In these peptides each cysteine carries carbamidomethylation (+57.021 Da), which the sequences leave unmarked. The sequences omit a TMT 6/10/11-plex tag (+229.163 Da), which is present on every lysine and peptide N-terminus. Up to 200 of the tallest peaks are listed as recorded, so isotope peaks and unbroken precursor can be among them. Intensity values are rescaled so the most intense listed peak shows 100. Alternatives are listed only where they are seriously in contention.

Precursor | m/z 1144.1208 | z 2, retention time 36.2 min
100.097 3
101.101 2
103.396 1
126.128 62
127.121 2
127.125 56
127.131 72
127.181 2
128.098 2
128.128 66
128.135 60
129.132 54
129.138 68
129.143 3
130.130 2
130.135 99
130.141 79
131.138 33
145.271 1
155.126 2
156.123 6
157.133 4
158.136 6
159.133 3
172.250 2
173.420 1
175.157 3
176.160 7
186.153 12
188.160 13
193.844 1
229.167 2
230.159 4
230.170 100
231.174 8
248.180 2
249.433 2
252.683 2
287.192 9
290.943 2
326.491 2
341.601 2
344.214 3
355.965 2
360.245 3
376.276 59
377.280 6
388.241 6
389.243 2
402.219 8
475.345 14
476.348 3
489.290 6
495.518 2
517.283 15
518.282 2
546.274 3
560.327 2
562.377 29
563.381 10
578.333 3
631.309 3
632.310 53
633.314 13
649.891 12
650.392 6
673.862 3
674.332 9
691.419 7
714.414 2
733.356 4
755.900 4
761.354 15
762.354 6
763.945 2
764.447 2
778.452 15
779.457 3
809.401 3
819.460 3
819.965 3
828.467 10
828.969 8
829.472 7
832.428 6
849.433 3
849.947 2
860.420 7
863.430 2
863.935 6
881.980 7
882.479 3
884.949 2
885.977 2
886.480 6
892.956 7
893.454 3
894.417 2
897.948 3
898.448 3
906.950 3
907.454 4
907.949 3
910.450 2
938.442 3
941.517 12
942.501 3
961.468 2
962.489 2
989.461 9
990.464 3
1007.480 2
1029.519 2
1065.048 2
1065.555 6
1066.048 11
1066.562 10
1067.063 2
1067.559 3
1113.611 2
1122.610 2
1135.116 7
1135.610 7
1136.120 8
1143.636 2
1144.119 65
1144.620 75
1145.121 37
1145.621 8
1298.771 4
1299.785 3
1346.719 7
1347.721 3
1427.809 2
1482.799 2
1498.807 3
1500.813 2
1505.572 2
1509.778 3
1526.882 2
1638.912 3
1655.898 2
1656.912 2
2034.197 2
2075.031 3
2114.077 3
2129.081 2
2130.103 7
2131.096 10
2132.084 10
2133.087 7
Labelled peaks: 376.28 y_1 +K | 475.35 y_2 +V | 562.38 y_3 +S | 691.42 y_4 +E | 778.45 y_5 +S | 941.52 y_6 +Y | 1298.77 y_7 +K | 649.89 y_7++ | 1427.81 y_8 +E | 714.41 y_8++ | 1526.88 y_9 +V | 763.95 y_9++ | 828.47 y_10++ +E | 885.98 y_11++ +D | 287.19 b_1 +G | 388.24 b_2 +T | 517.28 b_3 +E | 632.31 b_4 +D | 761.35 b_5 +E | 860.42 b_6 +V | 989.46 b_7 +E | 1346.72 b_8 +K | 673.86 b_8++ | 1509.78 b_9 +Y | 863.43 b_11++ +SE | 906.95 b_12++ +S | 1638.91 y_10-NH3 | 819.46 y_10-H2O++ | 897.95 b_12-H2O++ | 360.25 a_2 | 489.29 a_3 | 733.36 a_5 | 832.43 a_6 | 961.47 a_7 | 1135.12 prec-H2O++ | 1144.12 prec++ | 230.17 tag ion | 126.13 tag reporter | 127.12 tag reporter | 127.13 tag reporter | 127.13 tag reporter | 128.13 tag reporter | 128.14 tag reporter | 129.13 tag reporter | 129.14 tag reporter | 129.14 tag reporter | 130.13 tag reporter | 130.14 tag reporter | 130.14 tag reporter | 131.14 tag reporter | 231.17 tag ion 13C | 377.28 y_1 13C | 389.24 b_2 13C | 476.35 y_2 13C | 518.28 b_3 13C | 563.38 y_3 13C | 633.31 b_4 13C | 650.39 y_7++ 13C | 762.35 b_5 13C | 764.45 y_9++ 13C | 779.46 y_5 13C | 819.97 y_10-H2O++ 13C | 828.97 y_10++ 13C | 829.47 y_10++ 13C2 | 898.45 b_12-H2O++ 13C | 907.45 b_12++ 13C | 907.95 b_12++ 13C2 | 990.46 b_7 13C | 1135.61 prec-H2O++ 13C | 1136.12 prec-H2O++ 13C2 | 1144.62 prec++ 13C | 1145.12 prec++ 13C2 | 1145.62 prec++ 13C3 | 1299.79 y_7 13C | 1347.72 b_8 13C
Peptide matches:
  GTEDEVEKYSESVK: high
PTMs: only the fixed ones; Elemental formula: C91[13C]12H166N19[15N]3O35; Precursor error: +3.1 ppm; Explained intensity: 83%; Cleavages seen: 13 of 13; Protein match: Tropomyosin beta chain (Tpm2, P58774); Protein positions: 52-65; Measured neutral mass: 2286.227 Da; Residues whose order the peaks leave open: none

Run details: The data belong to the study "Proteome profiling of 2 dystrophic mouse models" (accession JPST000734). Sample source (organism): Mus musculus. Experimental condition: strain: C57BL/6 background; material: tibialis anterior muscle; health: mixed: healthy and Duchenne muscular dystrophy models; time: 80 weeks of age; multiplexed genotypes: wild type, mdx, mdx52 (3 mice each); fraction: IEF fraction 35. Protease: trypsin. Mass spectrometer Q Exactive, fragmentation HCD.